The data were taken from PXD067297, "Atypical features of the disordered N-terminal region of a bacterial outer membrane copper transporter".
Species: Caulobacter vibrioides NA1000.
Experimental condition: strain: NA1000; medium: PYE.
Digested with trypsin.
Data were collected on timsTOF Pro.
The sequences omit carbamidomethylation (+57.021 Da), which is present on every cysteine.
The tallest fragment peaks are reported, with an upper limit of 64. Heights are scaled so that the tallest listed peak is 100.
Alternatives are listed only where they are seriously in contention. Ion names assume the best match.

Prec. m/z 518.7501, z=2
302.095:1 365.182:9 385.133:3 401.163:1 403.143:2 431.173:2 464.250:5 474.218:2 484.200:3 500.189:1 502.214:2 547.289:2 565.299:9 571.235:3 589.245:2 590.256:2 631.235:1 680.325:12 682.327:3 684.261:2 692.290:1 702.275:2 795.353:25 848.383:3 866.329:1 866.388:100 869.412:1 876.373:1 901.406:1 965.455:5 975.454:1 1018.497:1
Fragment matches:
302.095 → int ADD
365.182 → y3
401.163 → int VADD
403.143 → int ADDT
431.173 → int DDTV
464.250 → y4
547.289 → y5-H2O
565.299 → y5
680.325 → y6
795.353 → y7
848.383 → y8-H2O
866.388 → y8
965.455 → y9
Best candidate: AVADDTVSMK (confident, 99%)
PTMs: none; Elemental formula: C42H73N11O17S; Precursor error: -4.8 ppm; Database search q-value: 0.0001; Source protein: Ubiquinol-cytochrome c reductase iron-sulfur subunit (CCNA_00505, A0A0H3C5K1); Location: 94-103; Species: Caulobacter vibrioides; Neutral mass: 1035.486 Da; Residues whose order the peaks leave open: S8-K10